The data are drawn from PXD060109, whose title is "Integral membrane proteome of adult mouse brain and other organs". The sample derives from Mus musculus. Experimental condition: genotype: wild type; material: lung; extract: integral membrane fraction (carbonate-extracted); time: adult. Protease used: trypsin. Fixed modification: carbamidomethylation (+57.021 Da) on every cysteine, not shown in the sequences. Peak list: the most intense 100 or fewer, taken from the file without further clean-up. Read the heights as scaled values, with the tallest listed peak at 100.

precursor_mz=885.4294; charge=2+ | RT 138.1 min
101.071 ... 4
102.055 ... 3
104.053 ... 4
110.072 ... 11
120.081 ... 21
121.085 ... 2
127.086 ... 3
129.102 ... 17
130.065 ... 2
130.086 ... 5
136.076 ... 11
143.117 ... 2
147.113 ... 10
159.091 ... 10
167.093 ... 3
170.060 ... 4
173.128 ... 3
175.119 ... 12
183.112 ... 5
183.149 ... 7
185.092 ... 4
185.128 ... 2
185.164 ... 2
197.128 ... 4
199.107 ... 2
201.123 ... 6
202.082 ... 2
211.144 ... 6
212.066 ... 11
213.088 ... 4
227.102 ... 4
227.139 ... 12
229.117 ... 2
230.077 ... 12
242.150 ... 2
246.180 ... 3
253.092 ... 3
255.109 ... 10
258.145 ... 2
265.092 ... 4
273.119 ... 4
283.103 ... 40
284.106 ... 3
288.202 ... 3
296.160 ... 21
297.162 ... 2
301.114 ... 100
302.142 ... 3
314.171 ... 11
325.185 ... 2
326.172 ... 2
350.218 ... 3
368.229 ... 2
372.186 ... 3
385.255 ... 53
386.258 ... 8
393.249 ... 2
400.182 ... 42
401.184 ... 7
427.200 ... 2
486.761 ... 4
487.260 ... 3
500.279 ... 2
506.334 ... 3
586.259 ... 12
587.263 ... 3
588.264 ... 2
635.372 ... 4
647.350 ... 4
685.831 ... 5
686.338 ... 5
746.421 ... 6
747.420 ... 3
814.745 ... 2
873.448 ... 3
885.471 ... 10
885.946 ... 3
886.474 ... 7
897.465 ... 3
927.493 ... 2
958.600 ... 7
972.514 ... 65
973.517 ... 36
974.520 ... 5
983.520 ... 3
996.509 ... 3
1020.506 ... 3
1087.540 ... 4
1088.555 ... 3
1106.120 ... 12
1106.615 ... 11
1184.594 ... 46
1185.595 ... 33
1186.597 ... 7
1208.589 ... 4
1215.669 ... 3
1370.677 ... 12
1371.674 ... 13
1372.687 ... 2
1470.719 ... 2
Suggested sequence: [Formyl]-NSAVWPDPEVFDPLR
Confidence: fairly high, 90%
Also possible: -
Molecular formula: C81H116N20O25 | Monoisotopic mass: 1768.8420 Da | Mass error: +1.2 ppm | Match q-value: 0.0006 | Protein: Cytochrome P450 4B1 (Cyp4b1, Q64462) | Species: Mus musculus | Order not shown by the fragments: N1-S2, P8-E9
Interpreted peaks: y1 = 175.119 | y2 = 288.202 | y3 = 385.255 | y4 = 500.279 | y5 = 647.350 | y6 = 746.421 | y8 = 972.514 | y8²⁺ = 486.761 | y9 = 1087.540 | y10 = 1184.594 | y11 = 1370.677 | b2 = 230.077 | b3 = 301.114 | b4 = 400.182 | b5 = 586.259 | y3-NH3 = 368.229 | b2-H2O = 212.066 | b3-H2O = 283.103 | a2 = 202.082 | a3 = 273.119 | a4 = 372.186 | PL-CO internal = 183.149 | PD-CO internal = 185.092 | PE-CO internal = 199.107 | EV-CO internal = 201.123 | PL internal = 211.144 | PD internal = 213.088 | PE internal = 227.102 | EV internal = 229.117 | SAV internal = 258.145 | PEV internal = 326.172 | PEVFD internal = 588.264 | imm E = 102.055 | imm F = 120.081 | imm W = 159.091 | imm F 13C = 121.085 | b3-H2O 13C = 284.106 | y3 13C = 386.258 | b4 13C = 401.184 | y8²⁺ 13C = 487.260 | b5 13C = 587.263 | y6 13C = 747.420 | y8 13C = 973.517 | y8 13C2 = 974.520 | y10 13C = 1185.595 | y10 13C2 = 1186.597 | y11 13C = 1371.674 | y11 13C2 = 1372.687